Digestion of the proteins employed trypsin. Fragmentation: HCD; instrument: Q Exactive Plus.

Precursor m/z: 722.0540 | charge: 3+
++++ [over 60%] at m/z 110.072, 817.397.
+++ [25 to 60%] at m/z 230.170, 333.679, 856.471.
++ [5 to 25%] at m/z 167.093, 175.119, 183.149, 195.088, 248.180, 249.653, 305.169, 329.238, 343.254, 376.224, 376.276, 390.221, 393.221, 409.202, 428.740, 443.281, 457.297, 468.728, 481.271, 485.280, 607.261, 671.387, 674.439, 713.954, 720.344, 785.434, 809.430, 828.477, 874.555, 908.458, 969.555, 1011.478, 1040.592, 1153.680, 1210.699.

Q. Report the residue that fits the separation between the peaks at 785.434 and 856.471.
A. The residue mass of alanine (A) is 71.037, which matches the gap of 71.037.

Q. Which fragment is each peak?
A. immonium H (110.072) | int. GH-CO (167.093) | y1 (175.119) | int. GH (195.088) | tag ion (230.170) | b1 (329.238) | y8++ (409.202) | b2 (443.281) | y9-H2O++ (468.728) | y6 (607.261) | b4 (671.387) | y7 (720.344) | b6 (785.434) | y8 (817.397) | a7 (828.477) | b7 (856.471) | b8 (969.555) | y10 (1011.478) | b9 (1040.592) | b10 (1153.680) | b11 (1210.699)

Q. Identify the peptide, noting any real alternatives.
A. (+229.16)-VNIDGGAIALGHPLGASGC(+57.02)R
ID confidence: confident